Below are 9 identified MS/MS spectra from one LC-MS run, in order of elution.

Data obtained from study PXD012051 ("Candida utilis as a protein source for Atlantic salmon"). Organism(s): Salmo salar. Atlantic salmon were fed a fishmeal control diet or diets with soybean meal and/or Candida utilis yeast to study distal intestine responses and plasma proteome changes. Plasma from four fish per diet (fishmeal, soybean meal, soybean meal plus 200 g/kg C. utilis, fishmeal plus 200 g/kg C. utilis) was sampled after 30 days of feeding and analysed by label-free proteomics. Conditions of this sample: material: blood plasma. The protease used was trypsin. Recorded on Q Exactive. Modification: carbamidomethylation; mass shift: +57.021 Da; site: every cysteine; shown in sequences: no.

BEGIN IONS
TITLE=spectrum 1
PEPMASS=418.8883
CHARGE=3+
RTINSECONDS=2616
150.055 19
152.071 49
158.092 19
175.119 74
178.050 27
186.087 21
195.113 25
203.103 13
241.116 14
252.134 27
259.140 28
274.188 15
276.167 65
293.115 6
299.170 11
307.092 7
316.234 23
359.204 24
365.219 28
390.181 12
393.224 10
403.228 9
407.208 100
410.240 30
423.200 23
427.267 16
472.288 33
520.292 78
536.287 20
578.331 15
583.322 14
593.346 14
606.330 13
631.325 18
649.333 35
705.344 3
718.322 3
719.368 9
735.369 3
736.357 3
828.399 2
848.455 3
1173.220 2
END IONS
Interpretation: KLGQYEIM(ox)TR, probability 0.99
Modified residues: oxidation on M8
Precursor mass error: -0.6 ppm
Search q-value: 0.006
Fragment matches:
158.092  y1-NH3
175.119  y1
203.103  y3-H2O²⁺
259.140  y2-NH3
276.167  y2
299.170  internal LGQ
359.204  y3-CH4SO
410.240  b4-NH3
423.200  y3
427.267  b4
472.288  y4-CH4SO
536.287  y4
719.368  b6
828.399  y6

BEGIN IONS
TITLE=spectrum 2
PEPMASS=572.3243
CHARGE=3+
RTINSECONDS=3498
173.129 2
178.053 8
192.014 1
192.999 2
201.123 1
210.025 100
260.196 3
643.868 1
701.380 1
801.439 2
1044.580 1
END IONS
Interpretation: LSLDNKGEKVEIELK, probability 0.90
Modified residues: none
Precursor mass error: -0.1 ppm
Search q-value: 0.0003
Fragment matches:
173.129  a2
201.123  b2
260.196  y2
643.868  y11²⁺
701.380  y12²⁺
801.439  y14²⁺
1044.580  y9

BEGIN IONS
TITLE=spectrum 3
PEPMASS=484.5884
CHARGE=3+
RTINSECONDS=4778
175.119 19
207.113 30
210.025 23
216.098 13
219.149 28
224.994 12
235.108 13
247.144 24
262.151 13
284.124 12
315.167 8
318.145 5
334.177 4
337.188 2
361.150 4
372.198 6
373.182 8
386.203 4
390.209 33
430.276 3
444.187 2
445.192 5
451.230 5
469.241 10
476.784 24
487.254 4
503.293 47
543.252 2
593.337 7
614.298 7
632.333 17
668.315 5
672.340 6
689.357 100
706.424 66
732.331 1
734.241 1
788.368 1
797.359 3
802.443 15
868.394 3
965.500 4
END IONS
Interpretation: NTVATYLGEIQSR, probability 0.99
Modified residues: none
Precursor mass error: +1.2 ppm
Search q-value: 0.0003
Fragment matches:
175.119  y1
216.098  b2
262.151  y2
315.167  b3
334.177  internal YLG
372.198  y3-H2O
373.182  y3-NH3
386.203  b4
390.209  y3
469.241  b5-H2O
487.254  b5
503.293  y4
632.333  y5
689.357  y6
802.443  y7
965.500  y8

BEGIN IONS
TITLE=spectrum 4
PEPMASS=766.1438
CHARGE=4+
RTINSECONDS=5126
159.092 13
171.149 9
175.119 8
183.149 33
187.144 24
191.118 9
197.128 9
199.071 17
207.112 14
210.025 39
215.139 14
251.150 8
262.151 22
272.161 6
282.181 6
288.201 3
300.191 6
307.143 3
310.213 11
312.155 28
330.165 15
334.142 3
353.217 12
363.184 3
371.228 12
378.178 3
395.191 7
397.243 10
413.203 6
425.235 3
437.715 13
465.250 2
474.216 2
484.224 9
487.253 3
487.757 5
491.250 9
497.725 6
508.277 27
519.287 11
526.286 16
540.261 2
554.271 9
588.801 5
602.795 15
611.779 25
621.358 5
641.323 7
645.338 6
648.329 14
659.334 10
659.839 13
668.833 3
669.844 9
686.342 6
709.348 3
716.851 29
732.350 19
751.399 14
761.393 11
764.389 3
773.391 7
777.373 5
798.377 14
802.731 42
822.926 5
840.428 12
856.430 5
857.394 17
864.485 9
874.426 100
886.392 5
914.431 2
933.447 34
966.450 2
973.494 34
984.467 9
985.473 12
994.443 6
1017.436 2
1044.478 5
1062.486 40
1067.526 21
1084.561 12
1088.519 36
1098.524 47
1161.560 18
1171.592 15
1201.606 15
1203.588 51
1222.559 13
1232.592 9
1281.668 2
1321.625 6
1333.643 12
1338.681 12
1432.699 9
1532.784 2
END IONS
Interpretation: ESLLTLPLPNRPGGYDHLDVPEEKESR, probability 0.99
Modified residues: none
Precursor mass error: -1.8 ppm
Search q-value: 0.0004
Fragment matches:
175.119  y1
199.071  b2-H2O
262.151  y2
312.155  b3-H2O
330.165  b3
425.235  b4-H2O
437.715  y7²⁺
474.216  internal EKES
487.253  y8²⁺
519.287  y4
526.286  b5-H2O
648.329  y5
732.350  y19³⁺
777.373  y6
857.394  y7-NH3
874.426  y7
914.431  y16²⁺
973.494  y8
1088.519  y9
1201.606  y10
1321.625  y11-NH3
Probably co-isolated: VVTAVEGDCDVVLR, 2+, precursor 766.39. Ions: y2 288.201, b3 300.191, b4 371.228, y6 761.393, y8 933.447, y9 1062.486, y10 1161.560, y11 1232.592, y12 1333.643, y13 1432.699

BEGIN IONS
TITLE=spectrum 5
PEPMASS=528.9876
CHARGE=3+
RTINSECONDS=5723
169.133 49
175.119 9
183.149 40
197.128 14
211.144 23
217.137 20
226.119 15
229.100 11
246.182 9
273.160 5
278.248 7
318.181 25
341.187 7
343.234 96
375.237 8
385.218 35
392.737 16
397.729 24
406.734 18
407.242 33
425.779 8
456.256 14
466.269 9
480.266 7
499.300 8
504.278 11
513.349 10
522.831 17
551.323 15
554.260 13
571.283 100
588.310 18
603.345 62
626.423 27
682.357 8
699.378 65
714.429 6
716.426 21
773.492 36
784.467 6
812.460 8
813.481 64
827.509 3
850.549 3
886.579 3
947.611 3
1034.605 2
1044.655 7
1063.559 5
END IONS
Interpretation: RLDADKIFGLLPVK, probability 0.99
Modified residues: none
Precursor mass error: +0.7 ppm
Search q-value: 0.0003
Fragment matches:
169.133  internal PV-CO
183.149  internal LP-CO
197.128  internal PV
211.144  internal LP
246.182  y2
318.181  internal IFG
341.187  b6-H2O²⁺
343.234  y3
385.218  b3
397.729  b7-H2O²⁺
406.734  b7²⁺
456.256  b4
480.266  b8²⁺
504.278  internal DKIF
554.260  b5-NH3
571.283  b5
626.423  y6
682.357  b6-NH3
699.378  b6
773.492  y7
784.467  a7
812.460  b7
886.579  y8

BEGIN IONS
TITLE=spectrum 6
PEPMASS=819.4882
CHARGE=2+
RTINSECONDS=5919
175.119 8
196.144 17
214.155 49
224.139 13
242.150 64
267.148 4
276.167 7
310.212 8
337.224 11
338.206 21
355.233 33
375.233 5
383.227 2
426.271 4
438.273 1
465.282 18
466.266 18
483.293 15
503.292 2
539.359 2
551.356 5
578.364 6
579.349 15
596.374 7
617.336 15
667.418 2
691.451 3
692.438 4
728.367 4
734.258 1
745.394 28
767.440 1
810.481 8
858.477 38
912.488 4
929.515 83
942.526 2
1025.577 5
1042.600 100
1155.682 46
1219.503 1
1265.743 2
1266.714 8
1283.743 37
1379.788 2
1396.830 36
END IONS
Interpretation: QILQIIALQNQVTR, probability 0.99
Modified residues: none
Precursor mass error: -0.4 ppm
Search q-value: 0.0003
Fragment matches:
175.119  y1
214.155  a2
224.139  b2-H2O
242.150  b2
276.167  y2
337.224  b3-H2O
338.206  b3-NH3
355.233  b3
375.233  y3
426.271  internal QIIA
465.282  b4-H2O
466.266  b4-NH3
483.293  b4
503.292  y4
578.364  b5-H2O
579.349  b5-NH3
596.374  b5
617.336  y5
691.451  b6-H2O
692.438  b6-NH3
728.367  y6-NH3
745.394  y6
810.481  parent-H2O²⁺
858.477  y7
912.488  y8-NH3
929.515  y8
1025.577  y9-NH3
1042.600  y9
1155.682  y10
1266.714  y11-NH3
1283.743  y11
1379.788  y12-NH3
1396.830  y12

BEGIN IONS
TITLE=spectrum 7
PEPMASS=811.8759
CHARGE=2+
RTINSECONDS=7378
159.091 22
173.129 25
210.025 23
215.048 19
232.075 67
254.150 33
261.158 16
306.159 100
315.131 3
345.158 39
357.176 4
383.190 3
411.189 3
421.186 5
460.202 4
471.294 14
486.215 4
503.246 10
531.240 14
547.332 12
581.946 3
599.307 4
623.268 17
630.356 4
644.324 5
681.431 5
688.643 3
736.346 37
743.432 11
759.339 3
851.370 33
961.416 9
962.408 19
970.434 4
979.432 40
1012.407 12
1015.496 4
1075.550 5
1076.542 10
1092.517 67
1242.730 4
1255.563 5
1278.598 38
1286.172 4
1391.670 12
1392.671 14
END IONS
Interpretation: ACLWLQDLAMDMR, probability 0.99
Modified residues: only the fixed ones
Precursor mass error: -2.6 ppm
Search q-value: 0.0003
Fragment matches:
159.091  W immonium
232.075  b2
306.159  y2
345.158  b3
357.176  internal LQD
421.186  y3
460.202  internal CLW
503.246  a4
531.240  b4
623.268  y5
644.324  b5
736.346  y6
851.370  y7
961.416  y8-H2O
962.408  y8-NH3
979.432  y8
1092.517  y9
1278.598  y10
1391.670  y11
1392.671  y11 M+1

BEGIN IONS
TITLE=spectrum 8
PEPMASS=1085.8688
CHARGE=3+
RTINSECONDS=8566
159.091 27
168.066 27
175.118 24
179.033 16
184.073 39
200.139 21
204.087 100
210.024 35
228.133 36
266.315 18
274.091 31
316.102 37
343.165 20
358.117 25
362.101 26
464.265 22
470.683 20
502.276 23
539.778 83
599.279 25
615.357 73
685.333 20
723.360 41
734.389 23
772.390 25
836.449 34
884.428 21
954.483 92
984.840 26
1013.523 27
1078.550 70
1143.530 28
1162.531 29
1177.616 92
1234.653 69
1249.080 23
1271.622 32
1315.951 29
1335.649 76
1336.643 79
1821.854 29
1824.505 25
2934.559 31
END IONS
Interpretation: HGGVIMGAIGNAVGLMDDLVGGM(ox)SGLSDLHAFK, probability 0.90
Modified residues: oxidation on M23
Precursor mass error: -1.2 ppm
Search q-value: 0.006
Fragment matches:
228.133  internal AVG
362.101  internal MDD
464.265  b5
502.276  y4
539.778  b12²⁺
615.357  y5
723.360  b8
836.449  b9
1078.550  b12
1177.616  b13
1234.653  b14
1335.649  y13
1336.643  y13 M+1

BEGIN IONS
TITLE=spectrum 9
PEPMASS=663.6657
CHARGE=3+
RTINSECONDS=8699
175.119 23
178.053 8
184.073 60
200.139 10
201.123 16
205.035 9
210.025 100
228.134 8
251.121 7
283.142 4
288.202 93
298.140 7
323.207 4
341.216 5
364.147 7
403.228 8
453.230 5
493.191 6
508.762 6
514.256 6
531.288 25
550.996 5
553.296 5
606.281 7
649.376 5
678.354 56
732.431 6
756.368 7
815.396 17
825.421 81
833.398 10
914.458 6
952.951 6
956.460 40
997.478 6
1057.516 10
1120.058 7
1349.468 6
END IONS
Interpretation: QVIETFDVTMFFQDLR, probability 0.99
Modified residues: none
Precursor mass error: +2.0 ppm
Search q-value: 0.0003
Fragment matches:
175.119  y1
200.139  a2
201.123  internal VT
228.134  b2
288.202  y2
323.207  b3-H2O
341.216  b3
364.147  internal TFD
403.228  y3
453.230  b4-NH3
493.191  internal ETFD
514.256  y4-NH3
531.288  y4
553.296  b5-H2O
678.354  y5
815.396  b7-H2O
825.421  y6
833.398  b7
914.458  b8-H2O
956.460  y7
1057.516  y8